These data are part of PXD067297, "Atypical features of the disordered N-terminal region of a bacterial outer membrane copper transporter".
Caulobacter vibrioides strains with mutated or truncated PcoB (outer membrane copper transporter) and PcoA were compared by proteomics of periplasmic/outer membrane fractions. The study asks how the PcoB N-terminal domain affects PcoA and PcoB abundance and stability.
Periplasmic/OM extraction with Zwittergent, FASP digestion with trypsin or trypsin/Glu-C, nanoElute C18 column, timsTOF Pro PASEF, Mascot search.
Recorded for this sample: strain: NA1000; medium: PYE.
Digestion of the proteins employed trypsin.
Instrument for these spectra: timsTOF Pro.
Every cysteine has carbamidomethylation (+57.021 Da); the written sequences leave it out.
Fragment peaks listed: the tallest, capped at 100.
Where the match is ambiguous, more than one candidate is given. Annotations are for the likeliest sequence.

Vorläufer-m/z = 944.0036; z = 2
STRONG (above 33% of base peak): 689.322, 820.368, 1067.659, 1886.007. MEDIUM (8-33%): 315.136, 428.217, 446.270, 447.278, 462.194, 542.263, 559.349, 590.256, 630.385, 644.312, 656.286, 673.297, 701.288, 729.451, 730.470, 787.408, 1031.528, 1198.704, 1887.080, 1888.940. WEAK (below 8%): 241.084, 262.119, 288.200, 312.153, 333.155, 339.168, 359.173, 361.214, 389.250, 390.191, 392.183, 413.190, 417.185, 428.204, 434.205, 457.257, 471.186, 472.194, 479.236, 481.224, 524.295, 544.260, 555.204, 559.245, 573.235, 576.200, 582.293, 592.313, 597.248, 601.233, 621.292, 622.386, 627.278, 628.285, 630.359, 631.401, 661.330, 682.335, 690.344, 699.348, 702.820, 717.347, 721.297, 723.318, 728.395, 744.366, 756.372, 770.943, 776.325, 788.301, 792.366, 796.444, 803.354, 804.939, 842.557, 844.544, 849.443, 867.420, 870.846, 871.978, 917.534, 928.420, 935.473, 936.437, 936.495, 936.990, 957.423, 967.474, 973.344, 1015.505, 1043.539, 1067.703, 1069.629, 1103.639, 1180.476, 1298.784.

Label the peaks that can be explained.
y3 (389.250), y4 (446.270), y5 (559.349), y6 (630.385), y7 (729.451), y8 (842.557), y10 (1067.659), y11 (1198.704), b2 (262.119), b3 (333.155), b4 (462.194), b5 (590.256), b6 (689.322), b7 (820.368), y15-NH3²⁺ (804.939), b5-NH3 (573.235), b7-NH3 (803.354), a4 (434.205), a6 (661.330), a7 (792.366), internal QVM (359.173), internal PQIVAL (622.386)

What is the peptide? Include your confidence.
FNAEQVMPQIVALGITR (prob. 90%)

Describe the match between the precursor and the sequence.
Expected m/z 944.0115; deviation -8.3 ppm.

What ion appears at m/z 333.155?
At m/z 333.155 the ion is b3, which denotes the first 3 residues (FNA), charge 1+.

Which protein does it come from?
Organic solvent resistance transport system permease (CCNA_03809, A0A0H3CEF2), residues 90 to 106.

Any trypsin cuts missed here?
None were missed.